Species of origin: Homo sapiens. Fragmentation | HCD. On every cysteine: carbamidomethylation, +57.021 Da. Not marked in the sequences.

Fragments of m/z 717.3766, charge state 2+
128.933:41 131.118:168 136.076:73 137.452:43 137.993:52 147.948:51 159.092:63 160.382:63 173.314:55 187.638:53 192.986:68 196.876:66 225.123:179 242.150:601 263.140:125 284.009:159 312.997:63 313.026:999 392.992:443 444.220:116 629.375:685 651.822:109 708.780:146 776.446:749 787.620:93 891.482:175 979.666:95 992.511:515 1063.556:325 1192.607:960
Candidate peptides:
  LQEATN(+0.98)FPLRPF (0.99)
PTMs: deamidation on N6
Observed mass: 1432.739 Da
Residues the ladder does not order: L1-Q2, P8-R10, P11-F12
Peak identities:
128.933 41 unknown
131.118 168 unknown
136.076 73 unknown
137.452 43 unknown
137.993 52 unknown
147.948 51 unknown
159.092 63 unknown
160.382 63 unknown
173.314 55 unknown
187.638 53 unknown
192.986 68 unknown
196.876 66 unknown
225.123 179 b2-17
242.150 601 b2
263.140 125 y2
284.009 159 unknown
312.997 63 unknown
313.026 999 unknown
392.992 443 unknown
444.220 116 unknown
629.375 685 y5
651.822 109 y11-18^2
708.780 146 unknown
776.446 749 y6
787.620 93 unknown
891.482 175 y7
979.666 95 unknown
992.511 515 y8
1063.556 325 y9
1192.607 960 y10